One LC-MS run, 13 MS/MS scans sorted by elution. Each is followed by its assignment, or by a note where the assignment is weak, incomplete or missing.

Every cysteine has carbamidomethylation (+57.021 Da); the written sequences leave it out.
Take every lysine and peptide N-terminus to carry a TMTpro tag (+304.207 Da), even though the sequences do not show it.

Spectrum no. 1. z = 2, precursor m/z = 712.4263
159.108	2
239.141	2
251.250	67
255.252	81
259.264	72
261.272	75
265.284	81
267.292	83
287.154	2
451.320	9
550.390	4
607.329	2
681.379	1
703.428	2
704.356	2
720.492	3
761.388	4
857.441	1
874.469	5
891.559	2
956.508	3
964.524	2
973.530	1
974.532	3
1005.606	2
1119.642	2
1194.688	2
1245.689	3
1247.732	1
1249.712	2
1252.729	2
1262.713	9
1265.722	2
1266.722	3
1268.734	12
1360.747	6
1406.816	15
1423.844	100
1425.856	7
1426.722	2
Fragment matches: y_1 (451.320) | y_2 (550.390) | precursor-18^2 (703.428) | b_4 (704.356) | y_4 (720.492) | b_5 (761.388) | b_6-17 (857.441) | b_6 (874.469) | y_6 (891.559) | b_7-17 (956.508) | b_7 (973.530) | y_7 (1005.606) | precursor (1423.844)
Peptide: NNGNGLVK (prob. 90%)
Modified residues: only the fixed ones; Matched intensity: 21%; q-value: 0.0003

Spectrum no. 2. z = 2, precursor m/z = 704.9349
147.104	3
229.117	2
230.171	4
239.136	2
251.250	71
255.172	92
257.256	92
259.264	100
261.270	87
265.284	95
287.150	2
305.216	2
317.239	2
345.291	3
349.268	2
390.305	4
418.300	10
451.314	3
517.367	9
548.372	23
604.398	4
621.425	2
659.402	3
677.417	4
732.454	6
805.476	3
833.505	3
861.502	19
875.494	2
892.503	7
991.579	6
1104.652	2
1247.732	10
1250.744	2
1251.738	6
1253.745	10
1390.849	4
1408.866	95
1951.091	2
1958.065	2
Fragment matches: tag ion (305.216) | a_1 (390.305) | b_1 (418.300) | y_1 (451.314) | b_2 (517.367) | y_2 (548.372) | b_3 (604.398) | y_3-18 (659.402) | y_3 (677.417) | b_4 (732.454) | y_4 (805.476) | a_5 (833.505) | b_5 (861.502) | y_5 (892.503) | y_6 (991.579) | precursor (1408.866)
Peptide: LVSQEPK (prob. 90%)
Modified residues: only the fixed ones; Matched intensity: 25%; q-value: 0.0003

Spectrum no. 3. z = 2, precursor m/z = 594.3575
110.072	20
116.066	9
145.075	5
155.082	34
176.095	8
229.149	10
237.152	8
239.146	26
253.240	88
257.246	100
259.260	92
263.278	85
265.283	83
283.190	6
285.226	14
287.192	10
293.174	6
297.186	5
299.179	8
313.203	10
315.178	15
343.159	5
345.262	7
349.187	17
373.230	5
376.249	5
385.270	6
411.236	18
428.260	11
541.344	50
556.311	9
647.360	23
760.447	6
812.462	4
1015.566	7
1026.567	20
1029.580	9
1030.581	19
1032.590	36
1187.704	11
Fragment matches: b_1 (376.249) | y_4-17 (411.236) | y_4 (428.260) | y_5 (541.344) | b_4 (647.360) | b_5 (760.447) | y_8 (812.462) | precursor (1187.704)
Peptide: AVDGIGPVR (prob. 40%) or AVDGGIPVR (prob. 30%)
The order of two neighbouring residues is in doubt.

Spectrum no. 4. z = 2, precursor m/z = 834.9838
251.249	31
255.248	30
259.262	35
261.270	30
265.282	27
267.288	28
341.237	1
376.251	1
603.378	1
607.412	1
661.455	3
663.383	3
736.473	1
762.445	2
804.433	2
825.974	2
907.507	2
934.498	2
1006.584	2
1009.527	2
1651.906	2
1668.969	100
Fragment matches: y_3 (607.412) | b_3 (663.383) | b_4 (762.445) | precursor-18^2 (825.974) | y_7 (907.507) | b_6 (934.498) | y_8 (1006.584) | precursor (1668.969)
Peptide: CVVVGDGAVGK (prob. 90%)
Modified residues: only the fixed ones; Matched intensity: 37%; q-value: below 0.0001

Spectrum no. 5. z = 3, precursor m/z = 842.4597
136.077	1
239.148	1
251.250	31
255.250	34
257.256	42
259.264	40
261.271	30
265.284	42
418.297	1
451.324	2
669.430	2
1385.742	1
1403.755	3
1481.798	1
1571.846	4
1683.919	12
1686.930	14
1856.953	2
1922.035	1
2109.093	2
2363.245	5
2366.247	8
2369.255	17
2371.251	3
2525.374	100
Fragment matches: b_1 (418.297) | y_1 (451.324) | y_3 (669.430) | b_12 (1856.953) | y_12 (1922.035)
Peptide: LGEGEGSMTKEEFAK (prob. 90%)
Modified residues: only the fixed ones; Matched intensity: 2%; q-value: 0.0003

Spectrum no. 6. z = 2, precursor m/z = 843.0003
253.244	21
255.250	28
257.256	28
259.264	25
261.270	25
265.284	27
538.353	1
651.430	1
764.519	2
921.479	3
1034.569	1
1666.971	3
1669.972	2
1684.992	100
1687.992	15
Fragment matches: y_2 (538.353) | y_3 (651.430) | y_4 (764.519) | b_6 (921.479) | b_7 (1034.569) | precursor (1684.992)
Peptide: AVETTDIISK (prob. 90%)
Modified residues: only the fixed ones; Matched intensity: 38%; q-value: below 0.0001

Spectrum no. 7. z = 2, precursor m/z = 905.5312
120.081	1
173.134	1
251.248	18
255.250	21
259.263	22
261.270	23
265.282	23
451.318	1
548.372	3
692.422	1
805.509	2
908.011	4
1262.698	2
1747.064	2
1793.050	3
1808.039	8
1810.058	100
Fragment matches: y_1 (451.318) | y_2 (548.372) | y_4 (692.422) | y_5 (805.509) | b_10 (1262.698) | precursor (1810.058)
Peptide: ASLSENVLGSPK (prob. 90%)
Modified residues: only the fixed ones; Matched intensity: 46%; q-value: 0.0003; Protein: CMP-sialic acid transporter (SLC35A1, O08520); Residues: 75-86; Species: Cricetulus griseus

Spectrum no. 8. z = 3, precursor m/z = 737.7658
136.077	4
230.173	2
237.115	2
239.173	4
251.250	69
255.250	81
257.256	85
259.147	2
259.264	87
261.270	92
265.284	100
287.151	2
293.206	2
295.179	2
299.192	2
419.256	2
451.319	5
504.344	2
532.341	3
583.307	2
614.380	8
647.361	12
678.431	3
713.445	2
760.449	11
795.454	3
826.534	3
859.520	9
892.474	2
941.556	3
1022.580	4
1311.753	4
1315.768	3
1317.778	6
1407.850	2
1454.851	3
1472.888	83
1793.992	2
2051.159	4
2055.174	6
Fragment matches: imm(Y) (136.077) | y_1 (451.319) | b_5 (892.474) | y_10 (1793.992)
Peptide: IMEVDYSVSKK (prob. 90%)
Modified residues: only the fixed ones; Matched intensity: 2%; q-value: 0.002; Protein: Insulin-like growth factor 2 mRNA-binding protein 2 (Igf2bp2, A0A9J7FV91); Residues: 68-78; Species: Cricetulus griseus
Another precursor seems to contribute: NIDLVYK [z=2] - b_2 (532.341) | y_2 (614.380) | b_4 (760.449) | y_4 (826.534) | b_5 (859.520) | b_6 (1022.580)

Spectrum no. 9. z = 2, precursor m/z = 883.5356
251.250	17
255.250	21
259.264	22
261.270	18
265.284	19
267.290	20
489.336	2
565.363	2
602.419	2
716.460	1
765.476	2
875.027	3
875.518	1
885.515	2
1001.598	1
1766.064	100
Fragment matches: b_2 (489.336) | y_2 (565.363) | b_3 (602.419) | b_4 (716.460) | y_4 (765.476) | precursor-17^2 (875.027) | b_7 (1001.598) | precursor (1766.064)
Peptide: AILNGIDSINK (prob. 90%)
Modified residues: only the fixed ones; Matched intensity: 49%; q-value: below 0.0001

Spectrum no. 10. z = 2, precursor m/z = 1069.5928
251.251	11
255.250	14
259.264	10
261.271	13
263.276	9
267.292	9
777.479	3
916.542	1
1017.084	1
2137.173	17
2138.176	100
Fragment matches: y_5 (777.479) | b_6 (916.542) | precursor (2138.176)
Peptide: GDINVLLCGDPGTAK (prob. 60%)

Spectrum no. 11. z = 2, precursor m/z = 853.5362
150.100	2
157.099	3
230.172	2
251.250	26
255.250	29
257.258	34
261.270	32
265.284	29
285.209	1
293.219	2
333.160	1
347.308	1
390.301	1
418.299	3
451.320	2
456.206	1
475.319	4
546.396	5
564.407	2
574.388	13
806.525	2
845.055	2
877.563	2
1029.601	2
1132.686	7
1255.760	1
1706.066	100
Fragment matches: a_1 (390.301) | b_1 (418.299) | y_1 (451.320) | b_2 (475.319) | a_3 (546.396) | y_2 (564.407) | b_3 (574.388) | y_4 (806.525) | y_5 (877.563) | b_8 (1029.601) | y_8 (1132.686) | b_10 (1255.760) | precursor (1706.066)
Peptide: IGVPSAAEIIK (prob. 90%)
Modified residues: only the fixed ones; Matched intensity: 46%; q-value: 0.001

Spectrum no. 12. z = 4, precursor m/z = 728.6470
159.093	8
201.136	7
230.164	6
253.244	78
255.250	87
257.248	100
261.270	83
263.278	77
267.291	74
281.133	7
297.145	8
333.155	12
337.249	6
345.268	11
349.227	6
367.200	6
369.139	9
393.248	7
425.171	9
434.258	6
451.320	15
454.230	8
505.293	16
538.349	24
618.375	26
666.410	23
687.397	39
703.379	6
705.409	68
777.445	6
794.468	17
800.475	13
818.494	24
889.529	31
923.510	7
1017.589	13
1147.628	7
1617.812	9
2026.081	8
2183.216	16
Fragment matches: b_1 (434.258) | y_1 (451.320) | b_2 (505.293) | y_2 (538.349) | b_3 (618.375) | y_3 (666.410) | b_4-18 (687.397) | b_4 (705.409) | y_4-17 (777.445) | y_4 (794.468) | b_5-18 (800.475) | b_5 (818.494) | b_6 (889.529) | y_5 (923.510) | b_7 (1017.589) | y_7-17 (1147.628) | b_12-17 (1617.812)
Peptide: EALSLAQMQEQTLQLEQQSK (prob. 99%)
Modified residues: only the fixed ones; Matched intensity: 35%; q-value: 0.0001

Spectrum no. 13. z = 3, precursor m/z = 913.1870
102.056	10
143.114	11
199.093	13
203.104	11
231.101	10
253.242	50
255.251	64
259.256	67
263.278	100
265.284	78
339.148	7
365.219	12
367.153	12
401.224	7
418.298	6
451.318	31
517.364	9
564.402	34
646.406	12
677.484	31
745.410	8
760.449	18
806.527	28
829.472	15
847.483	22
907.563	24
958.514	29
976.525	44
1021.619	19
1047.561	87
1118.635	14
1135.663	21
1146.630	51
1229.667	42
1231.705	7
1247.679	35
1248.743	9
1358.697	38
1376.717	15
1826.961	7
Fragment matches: imm(E) (102.056) | b_1 (418.298) | y_1 (451.318) | b_2 (517.364) | y_2 (564.402) | b_3 (646.406) | y_3 (677.484) | b_4 (760.449) | y_4 (806.527) | b_5-18 (829.472) | b_5 (847.483) | b_6-18 (958.514) | b_6 (976.525) | y_6 (1021.619) | b_7 (1047.561) | y_7-17 (1118.635) | y_7 (1135.663) | b_8 (1146.630) | b_9-18 (1229.667) | y_8-17 (1231.705) | b_9 (1247.679) | y_8 (1248.743) | b_10-18 (1358.697) | b_10 (1376.717)
Peptide: IVENSEAVTEILNNTELLK (prob. 99%)
Modified residues: only the fixed ones; Matched intensity: 57%; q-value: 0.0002

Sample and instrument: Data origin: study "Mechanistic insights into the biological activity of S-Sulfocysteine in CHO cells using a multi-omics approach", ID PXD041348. organism=Cricetulus griseus. The sample: run type: fraction series; strain: CHO-K1 GS; material: cells; extract: tryptic peptides, high pH reversed-phase fraction; fraction: fraction 3. Peptides were generated by digestion with trypsin. The spectra were recorded on timsTOF Pro.